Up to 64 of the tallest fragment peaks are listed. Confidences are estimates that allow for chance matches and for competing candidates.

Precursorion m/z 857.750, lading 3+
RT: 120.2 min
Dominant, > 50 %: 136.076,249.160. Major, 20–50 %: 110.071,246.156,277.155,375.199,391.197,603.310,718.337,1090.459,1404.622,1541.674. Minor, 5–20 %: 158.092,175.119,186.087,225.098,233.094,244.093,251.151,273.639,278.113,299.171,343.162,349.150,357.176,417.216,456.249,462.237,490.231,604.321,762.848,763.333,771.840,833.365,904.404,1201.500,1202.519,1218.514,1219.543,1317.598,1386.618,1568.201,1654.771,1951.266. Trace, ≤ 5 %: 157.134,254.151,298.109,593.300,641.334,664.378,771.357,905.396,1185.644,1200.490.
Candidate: LYNALQDVLHSVQGEADDLDEAR [99%]
Modified residues: none
Formula: C109H171N31O41
Calculated mass: 2570.2249 Da
Bond coverage: 17 of 22
Precursor neutral mass: 2570.228 Da
Specificity: one end was not made by the enzyme
Peaks accounted for:
m/z 110.071: H immonium
m/z 136.076: Y immonium
m/z 158.092: y1-NH3
m/z 175.119: y1
m/z 186.087: int(NA)
m/z 225.098: int(HS)
m/z 244.093: int(QD)
m/z 246.156: y2
m/z 249.160: a2
m/z 251.151: int(LH)
m/z 277.155: b2
m/z 278.113: int(YN)
m/z 299.171: int(NAL)
m/z 343.162: int(QDV)
m/z 349.150: int(YNA)
m/z 357.176: int(LQD)
m/z 375.199: y3
m/z 391.197: b3
m/z 456.249: int(LQDV)
m/z 462.237: b4
m/z 490.231: y4
m/z 603.310: y5
m/z 718.337: y6
m/z 771.357: y14++
m/z 833.365: y7
m/z 904.404: y8
m/z 1090.459: y10
m/z 1201.500: y11-NH3
m/z 1218.514: y11
m/z 1317.598: y12
m/z 1386.618: y13-H2O
m/z 1404.622: y13
m/z 1541.674: y14
m/z 1654.771: y15

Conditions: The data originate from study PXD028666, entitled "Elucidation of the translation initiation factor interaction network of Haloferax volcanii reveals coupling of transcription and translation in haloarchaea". Source species: Haloferax volcanii. Nickel-chelating Sepharose affinity eluates dialyzed, trypsin digested, C18 desalted; nanoLC on 50 cm C18 column, Orbitrap Velos Pro, data-dependent CID or HCD MS/MS; Proteome Discoverer SEQUEST search. Sample conditions: material: cytoplasmic extract, nickel affinity eluate; extract: His6-tag co-affinity isolation, tryptic digest. Peptides were generated by digestion with trypsin. Precursors were fragmented using HCD; instrument: LTQ Orbitrap Velos.